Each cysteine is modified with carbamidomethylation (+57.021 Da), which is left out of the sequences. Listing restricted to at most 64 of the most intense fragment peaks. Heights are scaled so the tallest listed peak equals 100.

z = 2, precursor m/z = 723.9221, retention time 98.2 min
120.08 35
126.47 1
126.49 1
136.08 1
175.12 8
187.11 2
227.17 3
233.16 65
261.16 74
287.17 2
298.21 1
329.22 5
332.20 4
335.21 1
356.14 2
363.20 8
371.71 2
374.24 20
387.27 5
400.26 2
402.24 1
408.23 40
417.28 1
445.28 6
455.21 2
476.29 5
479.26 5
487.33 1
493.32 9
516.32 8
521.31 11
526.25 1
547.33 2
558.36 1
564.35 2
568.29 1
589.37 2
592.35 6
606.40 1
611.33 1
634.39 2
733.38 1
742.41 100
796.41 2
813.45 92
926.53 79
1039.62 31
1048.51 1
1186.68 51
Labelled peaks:
m/z 175.12: y1
m/z 387.27: y3
m/z 516.32: y4
m/z 742.41: y6
m/z 371.71: y6^2
m/z 813.45: y7
m/z 926.53: y8
m/z 1039.62: y9
m/z 1186.68: y10
m/z 261.16: b2
m/z 408.23: b3
m/z 521.31: b4
m/z 634.39: b5
m/z 796.41: y7-17
m/z 233.16: a2
m/z 493.32: a4
m/z 606.40: a5
m/z 227.17: int LL
m/z 298.21: int LLA
m/z 356.14: int PEE
m/z 374.24: int IFL
m/z 445.28: int FLLA
m/z 455.21: int PEEV
m/z 487.33: int IFLL
m/z 568.29: int PEEVL
m/z 120.08: imm. F
Call: FIFLLAPEEVLR (secure)
Modifications: none | Elemental formula: C71H111N15O17 | Calculated monoisotopic mass: 1445.8282 Da | Intensity explained: 92% | Bonds covered: 8 of 11 | Protein: Gluconokinase (SMACR_07320, A0A8S8ZIW1) | Protein positions: 136-147 | Protein's organism: Sordaria macrospora | Observed mass: 1445.830 Da | Stretches of unproven order: F1-I2, P7-E8, V10-L11

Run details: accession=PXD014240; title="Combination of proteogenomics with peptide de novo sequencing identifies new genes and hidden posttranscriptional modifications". Sample species: Sordaria macrospora. Recorded for this sample: strain: R19027 (wild type); genotype: wild type; genome: PRJNA391581; material: mycelium; time: 7 days; medium: BMM liquid medium; method: trypsin digestion, pH 8. The digesting enzyme was trypsin.